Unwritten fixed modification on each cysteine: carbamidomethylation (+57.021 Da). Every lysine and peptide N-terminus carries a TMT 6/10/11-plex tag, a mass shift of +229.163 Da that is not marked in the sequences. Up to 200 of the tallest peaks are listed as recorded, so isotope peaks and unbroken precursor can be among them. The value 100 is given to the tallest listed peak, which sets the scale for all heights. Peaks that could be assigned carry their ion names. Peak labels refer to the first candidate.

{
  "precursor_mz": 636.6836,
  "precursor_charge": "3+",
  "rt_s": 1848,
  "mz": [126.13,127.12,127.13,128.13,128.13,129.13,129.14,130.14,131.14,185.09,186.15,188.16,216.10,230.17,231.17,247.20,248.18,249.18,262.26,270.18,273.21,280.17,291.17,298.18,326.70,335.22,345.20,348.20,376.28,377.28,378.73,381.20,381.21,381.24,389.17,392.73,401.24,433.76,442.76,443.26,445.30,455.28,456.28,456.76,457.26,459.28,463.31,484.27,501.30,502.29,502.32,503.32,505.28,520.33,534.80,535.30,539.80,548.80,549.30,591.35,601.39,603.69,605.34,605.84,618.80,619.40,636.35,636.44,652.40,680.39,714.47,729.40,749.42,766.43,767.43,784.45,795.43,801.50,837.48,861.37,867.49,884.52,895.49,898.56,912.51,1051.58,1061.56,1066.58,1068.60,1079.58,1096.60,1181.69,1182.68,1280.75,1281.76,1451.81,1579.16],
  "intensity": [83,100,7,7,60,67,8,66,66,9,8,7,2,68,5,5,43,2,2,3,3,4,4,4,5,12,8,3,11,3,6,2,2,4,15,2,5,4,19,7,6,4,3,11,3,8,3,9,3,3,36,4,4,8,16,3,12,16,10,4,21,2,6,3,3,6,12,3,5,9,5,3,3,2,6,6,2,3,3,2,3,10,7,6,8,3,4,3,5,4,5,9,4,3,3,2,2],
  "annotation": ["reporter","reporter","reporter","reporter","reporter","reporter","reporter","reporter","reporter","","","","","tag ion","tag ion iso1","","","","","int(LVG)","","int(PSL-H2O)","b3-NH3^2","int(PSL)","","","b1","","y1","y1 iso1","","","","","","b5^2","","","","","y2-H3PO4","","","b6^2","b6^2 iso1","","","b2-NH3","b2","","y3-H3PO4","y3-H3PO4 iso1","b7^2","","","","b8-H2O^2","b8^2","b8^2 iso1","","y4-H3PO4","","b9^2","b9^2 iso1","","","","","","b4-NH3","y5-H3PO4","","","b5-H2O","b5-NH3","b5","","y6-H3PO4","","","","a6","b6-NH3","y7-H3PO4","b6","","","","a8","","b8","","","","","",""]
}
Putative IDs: {"DRPVSQPSLVGS[Phospho]K": "fairly high"}
Mods: phosphorylation on S12
Calculated mass: 1907.0283 Da
Mass error: +0.3 ppm
Intensity explained: 72%
Cleavages seen: 8 of 12
From protein: Serine/threonine-protein kinase WNK1 (WNK1, Q9H4A3)
Organism: Homo sapiens

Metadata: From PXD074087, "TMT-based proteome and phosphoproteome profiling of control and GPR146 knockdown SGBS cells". Species of origin: Homo sapiens. Recorded for this sample: strain: SGBS; material: preadipocyte cells; extract: TiO2-enriched phosphopeptides; multiplexed conditions: control and GPR146 knockdown, 3 replicates each. Proteins were proteolysed with trypsin. Acquired on Orbitrap Fusion Lumos with HCD.